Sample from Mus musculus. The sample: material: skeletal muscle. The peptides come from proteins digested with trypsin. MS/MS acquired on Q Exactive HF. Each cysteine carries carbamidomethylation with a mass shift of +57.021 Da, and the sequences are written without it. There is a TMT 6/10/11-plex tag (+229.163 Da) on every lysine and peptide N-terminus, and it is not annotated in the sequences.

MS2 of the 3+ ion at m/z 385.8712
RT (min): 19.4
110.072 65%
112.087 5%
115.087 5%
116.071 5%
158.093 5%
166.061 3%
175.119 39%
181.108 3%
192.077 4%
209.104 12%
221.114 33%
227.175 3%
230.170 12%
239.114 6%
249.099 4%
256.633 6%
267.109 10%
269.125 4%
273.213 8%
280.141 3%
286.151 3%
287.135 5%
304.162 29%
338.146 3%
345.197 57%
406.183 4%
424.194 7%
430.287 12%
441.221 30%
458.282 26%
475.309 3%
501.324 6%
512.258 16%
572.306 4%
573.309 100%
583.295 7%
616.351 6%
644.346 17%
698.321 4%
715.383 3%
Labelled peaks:
| m/z | ion |
|---|---|
| 175.119 | y1+ |
| 304.162 | y2+ |
| 441.221 | y3+ |
| 221.114 | y3++ |
| 512.258 | y4+ |
| 256.633 | y4++ |
| 583.295 | y5+ |
| 698.321 | y6+ |
| 345.197 | b1+ |
| 458.282 | b2+ |
| 573.309 | b3+ |
| 644.346 | b4+ |
| 715.383 | b5+ |
| 158.093 | y1-NH3+ |
| 286.151 | y2-H2O+ |
| 287.135 | y2-NH3+ |
| 424.194 | y3-NH3+ |
| 430.287 | a2+ |
| 616.351 | a4+ |
| 181.108 | int AH-CO |
| 209.104 | int AH |
| 239.114 | int HE-CO |
| 249.099 | int HE-H2O |
| 267.109 | int HE |
| 280.141 | int AAH |
| 338.146 | int AHE |
| 110.072 | H immonium |
| 112.087 | R-NH3 immonium |
| 230.170 | tag ion |
Likeliest peptide: DLDAAHER
Certainty: confident
Modified residues: only the fixed ones
Share of listed intensity explained: 92%
Bonds covered: 7 of 7
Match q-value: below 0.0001
Protein match: Synemin (Synm, Q70IV5)
Protein positions: 143-150
Residues the ladder does not order: none